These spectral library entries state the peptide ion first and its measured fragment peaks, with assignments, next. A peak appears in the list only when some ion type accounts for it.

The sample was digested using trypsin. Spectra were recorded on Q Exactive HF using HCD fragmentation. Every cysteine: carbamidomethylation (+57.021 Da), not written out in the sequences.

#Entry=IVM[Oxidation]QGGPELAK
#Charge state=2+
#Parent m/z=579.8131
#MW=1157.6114
129.102[352][y(1)-H2O]  130.086[122][y(1)-NH3]  147.112[255][y(1)]  185.165[999][a(2)]
212.103[66][internal GGP]  213.160[418][b(2)]  218.149[278][y(2)]  247.111[81][internal VM[Oxidation]]
276.100[238][internal M[Oxidation]Q]  331.233[62][y(3)]  333.119[52][internal M[Oxidation]QG]  360.191[366][b(3)]
441.740[76][y(9)-CH4SO++]  473.740[417][y(9)++]  488.256[66][b(4)]  523.272[76][y(10)++]
557.323[57][y(5)]  614.347[200][y(6)]  671.372[714][y(7)]  782.401[386][y(8)-NH3]
799.432[402][y(8)]  882.463[389][y(9)-CH4SO]  946.464[659][y(9)]
Certainty: very strong, 99%

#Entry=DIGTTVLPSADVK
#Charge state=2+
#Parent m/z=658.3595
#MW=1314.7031
129.102[38][y(1)-H2O]  147.113[90][y(1)]  171.113[46][internal IG]  201.123[999][a(2)]
213.160[32][internal VL]  229.119[304][b(2)]  246.181[102][y(2)]  286.140[156][b(3)]
300.156[30][y(6)-NH3++]  371.155[116][internal PSAD]  387.186[51][b(4)]  470.228[182][b(5)-H2O]
488.237[30][b(5)]  535.299[88][y(11)-H2O++]  569.294[108][b(6)-H2O]  587.302[45][b(6)]
598.323[35][y(6)-H2O]  616.330[731][y(6)]  682.380[32][b(7)-H2O]  700.396[138][b(7)]
729.414[393][y(7)]  828.483[223][y(8)]  929.529[257][y(9)]  1030.573[78][y(10)]
1069.586[42][y(11)-H2O]  1087.599[286][y(11)]
Certainty: very strong, 99%

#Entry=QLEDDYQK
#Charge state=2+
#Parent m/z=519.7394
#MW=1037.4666
101.071[155][a(1)]  102.055[294][immonium E]  129.102[436][y(1)-H2O]  130.087[267][y(1)-NH3]
136.076[661][immonium Y]  147.113[367][y(1)]  214.155[341][a(2)]  224.139[127][b(2)-H2O]
225.124[272][b(2)-NH3]  242.149[43][b(2)]  245.077[45][internal ED]  257.161[76][y(2)-H2O]
258.144[311][y(2)-NH3]  275.172[192][y(2)]  292.129[55][internal YQ]  342.092[137][internal EDD-H2O]
354.167[56][b(3)-NH3]  360.104[57][internal EDD]  394.122[44][internal DDY]  438.235[332][y(3)]
468.208[147][b(4)-H2O]  510.735[999][parent-H2O++]  553.259[242][y(4)]  583.234[422][b(5)-H2O]
668.290[525][y(5)]  746.300[164][b(6)-H2O]  779.324[273][y(6)-H2O]  780.310[127][y(6)-NH3]
797.332[556][y(6)]  874.352[132][b(7)-H2O]  910.417[73][y(7)]
Certainty: very strong, 99%

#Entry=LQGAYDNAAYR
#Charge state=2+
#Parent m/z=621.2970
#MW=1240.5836
136.076[117][immonium Y]  175.119[111][y(1)]  186.088[30][internal QG]  225.123[173][b(2)-NH3]
235.109[26][internal AY]  242.150[351][b(2)]  299.171[153][b(3)]  409.222[52][y(3)]
555.754[54][y(10)-H2O++]  594.304[178][y(5)]  709.323[132][y(6)]  872.394[209][y(7)]
943.430[117][y(8)]  1000.449[999][y(9)]  1111.477[100][y(10)-NH3]
Certainty: very strong, 99%